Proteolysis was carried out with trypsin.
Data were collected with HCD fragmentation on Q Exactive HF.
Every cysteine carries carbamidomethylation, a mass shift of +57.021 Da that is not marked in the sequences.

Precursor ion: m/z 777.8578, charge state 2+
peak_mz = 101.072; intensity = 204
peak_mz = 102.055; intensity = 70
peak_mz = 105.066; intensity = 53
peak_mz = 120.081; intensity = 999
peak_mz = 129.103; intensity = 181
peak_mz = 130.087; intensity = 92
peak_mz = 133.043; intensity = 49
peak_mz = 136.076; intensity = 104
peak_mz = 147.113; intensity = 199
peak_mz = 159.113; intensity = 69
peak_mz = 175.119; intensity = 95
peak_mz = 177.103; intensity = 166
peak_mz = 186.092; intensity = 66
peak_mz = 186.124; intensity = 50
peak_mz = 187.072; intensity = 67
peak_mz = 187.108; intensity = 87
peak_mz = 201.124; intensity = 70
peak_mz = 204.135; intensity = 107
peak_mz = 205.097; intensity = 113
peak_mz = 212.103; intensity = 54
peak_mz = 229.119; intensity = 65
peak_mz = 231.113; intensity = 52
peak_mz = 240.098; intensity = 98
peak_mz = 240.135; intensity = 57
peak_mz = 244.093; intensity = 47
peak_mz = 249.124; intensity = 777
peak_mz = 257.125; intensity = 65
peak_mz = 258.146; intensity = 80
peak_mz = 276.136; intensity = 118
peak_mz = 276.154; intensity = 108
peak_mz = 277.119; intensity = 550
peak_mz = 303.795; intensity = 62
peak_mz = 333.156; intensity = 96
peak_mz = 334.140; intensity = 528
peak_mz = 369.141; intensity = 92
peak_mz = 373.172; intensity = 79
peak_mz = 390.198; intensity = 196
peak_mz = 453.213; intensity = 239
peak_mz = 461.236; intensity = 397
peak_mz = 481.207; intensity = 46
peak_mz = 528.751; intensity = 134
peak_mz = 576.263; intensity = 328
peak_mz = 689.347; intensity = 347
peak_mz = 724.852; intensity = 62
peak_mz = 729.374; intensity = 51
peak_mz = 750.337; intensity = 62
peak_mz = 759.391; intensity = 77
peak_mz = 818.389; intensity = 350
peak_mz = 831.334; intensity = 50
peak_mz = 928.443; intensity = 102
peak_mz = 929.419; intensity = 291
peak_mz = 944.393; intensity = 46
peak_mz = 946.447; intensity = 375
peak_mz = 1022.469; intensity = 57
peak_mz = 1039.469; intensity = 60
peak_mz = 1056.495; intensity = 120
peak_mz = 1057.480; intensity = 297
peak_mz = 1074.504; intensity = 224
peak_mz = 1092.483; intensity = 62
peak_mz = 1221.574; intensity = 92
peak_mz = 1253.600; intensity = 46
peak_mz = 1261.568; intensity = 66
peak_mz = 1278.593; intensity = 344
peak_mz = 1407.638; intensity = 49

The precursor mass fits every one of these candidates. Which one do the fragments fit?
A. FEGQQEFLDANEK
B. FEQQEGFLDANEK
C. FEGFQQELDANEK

Option C, FEGFQQELDANEK. The b and y ions that match come to 11 for A, 10 for B and 15 for C.

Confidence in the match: 99%
Identified fragments: 101.072 imm Q | 102.055 imm E | 120.081 imm F | 129.103 y1-H2O+ | 130.087 y1-NH3+ | 147.113 y1+ | 177.103 int. GF-CO | 187.072 int. EG | 201.124 int. LD-CO | 205.097 int. GF | 229.119 int. LD | 244.093 int. NE | 249.124 a2+ | 257.125 int. QQ | 258.146 y2-H2O+ | 276.136 int. FQ | 276.154 y2+ | 277.119 b2+ | 333.156 int. GFQ | 334.140 b3+ | 373.172 y3-NH3+ | 390.198 y3+ | 453.213 a4+ | 461.236 y4+ | 481.207 b4+ | 528.751 y9-H2O++ | 576.263 y5+ | 689.347 y6+ | 818.389 y7+ | 928.443 y8-H2O+ | 929.419 y8-NH3+ | 946.447 y8+ | 1056.495 y9-H2O+ | 1057.480 y9-NH3+ | 1074.504 y9+ | 1221.574 y10+ | 1278.593 y11+ | 1407.638 y12+